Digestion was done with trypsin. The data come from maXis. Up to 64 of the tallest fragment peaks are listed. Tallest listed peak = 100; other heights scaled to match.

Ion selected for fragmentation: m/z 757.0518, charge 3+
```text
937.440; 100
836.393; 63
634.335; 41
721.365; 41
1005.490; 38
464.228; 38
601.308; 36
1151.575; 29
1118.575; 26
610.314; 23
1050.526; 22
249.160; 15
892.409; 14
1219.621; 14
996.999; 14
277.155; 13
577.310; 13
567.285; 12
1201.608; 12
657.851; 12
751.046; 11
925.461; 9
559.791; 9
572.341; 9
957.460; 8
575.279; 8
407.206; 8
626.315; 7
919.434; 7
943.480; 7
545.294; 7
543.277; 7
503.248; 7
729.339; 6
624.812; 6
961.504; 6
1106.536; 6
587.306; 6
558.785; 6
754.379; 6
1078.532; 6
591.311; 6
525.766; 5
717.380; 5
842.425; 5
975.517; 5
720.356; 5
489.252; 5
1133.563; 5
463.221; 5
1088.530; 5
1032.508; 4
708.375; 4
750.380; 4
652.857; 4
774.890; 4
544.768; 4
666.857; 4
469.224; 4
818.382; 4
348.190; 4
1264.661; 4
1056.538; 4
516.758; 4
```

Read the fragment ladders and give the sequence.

Neutral mass 2268.134 Da (precursor m/z 757.0518, 3+).

y ladder as read from the C-terminus, with water plus a proton (19.018) as the base:
y? 407.206: +388.188 = a gap of unknown composition
y? 464.228: +57.022 = G
y? 577.310: +113.082 = L/I
y? 634.335: +57.025 = G
y? 721.365: +87.030 = S
y? 836.393: +115.028 = D
y? 937.440: +101.047 = T
y? 1050.526: +113.086 = L/I
y? 1151.575: +101.049 = T
y? 1264.661: +113.086 = L/I
Spacing between the final y ion and MH+: 1004.48 = a gap of unknown composition

The b series goes from the N-terminus, and its starting value is a proton (1.007):
b2 277.155: +276.148 = a gap that may be L/I + Y (this step gives no order)
b3 348.190: +71.035 = A
b4 463.221: +115.031 = D
b5 591.311: +128.090 = K
b6 720.356: +129.045 = E
b8 892.409: +172.053 = a gap that may be D + G (this step gives no order)
b9 1005.490: +113.081 = L/I
b10 1118.575: +113.085 = L/I
b11 1219.621: +101.046 = T

Putting the steps together: <276.148>ADKE<172.053>LLTLTDSGLG<388.188>. This is not a full sequence. I and L are not distinguished.

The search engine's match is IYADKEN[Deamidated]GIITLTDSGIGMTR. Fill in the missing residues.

IY accounts for the 276.148 gap (calc. 276.147).
N[Deamidated]G accounts for the 172.053 gap (calc. 172.048).
MTR accounts for the 388.188 gap (calc. 388.189).
The whole peptide comes to 2268.131 Da, against 2268.134 measured.

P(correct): 0.95
Peaks accounted for:
249.160: a2
277.155: b2
348.190: b3
407.206: y3
463.221: b4
464.228: y4
469.224: y9^2
503.248: b9^2
516.758: y10-H2O^2
525.766: y10^2
559.791: b10^2
567.285: y11-H2O^2
577.310: y5
591.311: b5
601.308: b11-H2O^2
610.314: b11^2
634.335: y6
657.851: b12-H2O^2
666.857: b12^2
708.375: b13-H2O^2
717.380: b13^2
720.356: b6
721.365: y7
751.046: parent-H2O^3
774.890: b14^2
818.382: y8-H2O
836.393: y8
892.409: b8
919.434: y9-H2O
937.440: y9
996.999: y19^2
1005.490: b9
1032.508: y10-H2O
1050.526: y10
1078.532: y20^2
1118.575: b10
1133.563: y11-H2O
1151.575: y11
1201.608: b11-H2O
1219.621: b11
1264.661: y12